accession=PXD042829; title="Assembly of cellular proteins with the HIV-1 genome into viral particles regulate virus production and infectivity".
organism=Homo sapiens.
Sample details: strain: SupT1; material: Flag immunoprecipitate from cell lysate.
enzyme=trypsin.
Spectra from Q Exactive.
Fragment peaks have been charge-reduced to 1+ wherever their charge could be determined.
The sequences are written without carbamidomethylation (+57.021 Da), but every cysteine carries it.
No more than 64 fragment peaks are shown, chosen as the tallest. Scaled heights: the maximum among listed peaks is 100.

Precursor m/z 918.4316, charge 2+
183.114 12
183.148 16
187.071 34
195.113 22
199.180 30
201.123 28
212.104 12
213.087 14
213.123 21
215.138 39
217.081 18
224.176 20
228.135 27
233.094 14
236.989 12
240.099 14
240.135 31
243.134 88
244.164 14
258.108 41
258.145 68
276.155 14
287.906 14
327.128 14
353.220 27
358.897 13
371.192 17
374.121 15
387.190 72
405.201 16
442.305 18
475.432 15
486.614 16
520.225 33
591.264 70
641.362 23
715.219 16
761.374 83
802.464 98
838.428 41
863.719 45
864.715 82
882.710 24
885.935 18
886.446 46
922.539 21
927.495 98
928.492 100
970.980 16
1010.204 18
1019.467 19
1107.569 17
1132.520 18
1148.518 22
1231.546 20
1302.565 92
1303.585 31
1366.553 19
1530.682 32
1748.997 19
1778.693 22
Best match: KLEVAM(ox)EEEGLADEEK
Confidence: very high, 99%
Close rivals: none
Mods: oxidation on M6 | Molecular formula: C76H126N18O32S | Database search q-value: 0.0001 | Protein's organism: Homo sapiens
Assignments:
183.114 12 ?
183.148 16 ?
187.071 34 ?
195.113 22 ?
199.180 30 ?
201.123 28 ?
212.104 12 ?
213.087 14 ?
213.123 21 ?
215.138 39 ?
217.081 18 ?
224.176 20 b2-H2O
228.135 27 ?
233.094 14 ?
236.989 12 ?
240.099 14 ?
240.135 31 ?
243.134 88 ?
244.164 14 ?
258.108 41 ?
258.145 68 y2-H2O
276.155 14 y2
287.906 14 ?
327.128 14 ?
353.220 27 b3-H2O
358.897 13 ?
371.192 17 internal-EGLA
374.121 15 internal-DEE
387.190 72 y3-H2O
405.201 16 y3
442.305 18 ?
475.432 15 ?
486.614 16 ?
520.225 33 y4
591.264 70 y5
641.362 23 ?
715.219 16 ?
761.374 83 y7
802.464 98 ?
838.428 41 ?
863.719 45 ?
864.715 82 ?
882.710 24 ?
885.935 18 ?
886.446 46 ?
922.539 21 ?
927.495 98 ?
928.492 100 ?
970.980 16 ?
1010.204 18 ?
1019.467 19 y9
1107.569 17 ?
1132.520 18 b10
1148.518 22 ?
1231.546 20 ?
1302.565 92 y12-CH4SO
1303.585 31 ?
1366.553 19 y12
1530.682 32 y14-CH4SO
1748.997 19 ?
1778.693 22 ?